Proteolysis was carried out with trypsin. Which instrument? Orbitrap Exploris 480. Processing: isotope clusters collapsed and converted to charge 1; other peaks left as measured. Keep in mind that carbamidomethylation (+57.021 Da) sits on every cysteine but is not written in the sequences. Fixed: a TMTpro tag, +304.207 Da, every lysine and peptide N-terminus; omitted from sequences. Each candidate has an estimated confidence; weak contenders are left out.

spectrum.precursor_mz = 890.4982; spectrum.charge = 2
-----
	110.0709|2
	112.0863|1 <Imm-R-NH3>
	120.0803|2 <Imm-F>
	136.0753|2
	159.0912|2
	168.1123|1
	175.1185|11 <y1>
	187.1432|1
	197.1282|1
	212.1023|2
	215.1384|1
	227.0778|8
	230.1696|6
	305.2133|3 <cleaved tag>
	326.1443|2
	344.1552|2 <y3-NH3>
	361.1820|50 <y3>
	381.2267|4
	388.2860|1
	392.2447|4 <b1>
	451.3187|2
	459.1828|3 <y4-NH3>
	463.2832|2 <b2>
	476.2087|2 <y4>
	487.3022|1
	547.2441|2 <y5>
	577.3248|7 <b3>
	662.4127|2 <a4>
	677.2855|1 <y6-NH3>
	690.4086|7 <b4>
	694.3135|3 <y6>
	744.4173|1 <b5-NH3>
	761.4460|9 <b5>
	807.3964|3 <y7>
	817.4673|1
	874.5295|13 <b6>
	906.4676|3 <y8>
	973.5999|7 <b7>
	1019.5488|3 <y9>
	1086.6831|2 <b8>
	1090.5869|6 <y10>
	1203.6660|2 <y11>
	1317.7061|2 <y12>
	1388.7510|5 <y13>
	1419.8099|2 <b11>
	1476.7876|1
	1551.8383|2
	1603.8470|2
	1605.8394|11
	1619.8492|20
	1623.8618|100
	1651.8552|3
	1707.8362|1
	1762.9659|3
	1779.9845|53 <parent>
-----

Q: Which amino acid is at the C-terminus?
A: Arginine, symbol R.

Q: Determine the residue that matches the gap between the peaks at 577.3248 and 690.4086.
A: With a residue mass of 113.0841, leucine or isoleucine (L/I) matches the gap of 113.0838.

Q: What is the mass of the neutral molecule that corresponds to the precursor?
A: First m/z − 1.00728, then × 2: 1778.982 Da.

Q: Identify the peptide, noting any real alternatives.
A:
#1 SANIALVLFADGER	0.99

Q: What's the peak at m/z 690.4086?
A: That peak, m/z 690.4086, is b4: the first 4 residues (SANI), charge 1+.